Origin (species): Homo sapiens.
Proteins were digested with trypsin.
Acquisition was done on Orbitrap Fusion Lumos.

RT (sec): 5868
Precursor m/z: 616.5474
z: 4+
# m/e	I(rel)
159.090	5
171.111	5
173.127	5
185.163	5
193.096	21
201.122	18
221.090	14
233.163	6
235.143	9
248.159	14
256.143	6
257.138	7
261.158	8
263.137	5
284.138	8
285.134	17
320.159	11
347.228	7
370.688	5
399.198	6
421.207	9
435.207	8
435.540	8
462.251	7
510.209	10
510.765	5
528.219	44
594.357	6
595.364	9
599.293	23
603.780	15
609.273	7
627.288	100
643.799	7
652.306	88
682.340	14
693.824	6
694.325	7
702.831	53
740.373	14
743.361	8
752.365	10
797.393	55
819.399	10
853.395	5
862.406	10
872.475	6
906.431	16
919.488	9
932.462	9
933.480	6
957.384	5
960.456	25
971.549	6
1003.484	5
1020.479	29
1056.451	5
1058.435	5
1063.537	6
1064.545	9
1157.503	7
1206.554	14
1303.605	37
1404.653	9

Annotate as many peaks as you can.
immonium W (159.09); int LG (171.11); int VT-CO (173.13); int GY-CO (193.10); int VT (201.12); int GY (221.09); int YV-CO (235.14); y2 (248.16); int PW-CO (256.14); a2 (257.14); int YV (263.14); int PW (284.14); b2 (285.13); int GYV (320.16); y3 (347.23); b7 2+ (370.69); b8 2+ (399.20); int GYVT (421.21); y11 3+ (435.21); y11 3+ isotope (435.54); y4 (462.25); b5-H2O (510.21); b5 (528.22); a6 (599.29); y10 2+ (603.78); b6-H2O (609.27); b6 (627.29); y11-NH3 2+ (643.80); y11 2+ (652.31); y6 (682.34); y12-H2O 2+ (693.82); y12-H2O 2+ isotope (694.33); y12 2+ (702.83); b7 (740.37); y13-H2O 2+ (743.36); y13 2+ (752.37); b8 (797.39); y7 (819.40); y15-H2O 2+ (853.40); y15 2+ (862.41); y8 (906.43); a9 (932.46); b9 (960.46); y9 (1020.48); y10 (1206.55); y11 (1303.61); y12 (1404.65)

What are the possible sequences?
HFAGDVLGYVTPWNSHGYDVTK [99%]

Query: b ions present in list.
b2, b5, b6, b7, b8 and b9.

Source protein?
Chitinase domain-containing protein 1 (CHID1, Q9BWS9), residues 76 to 97.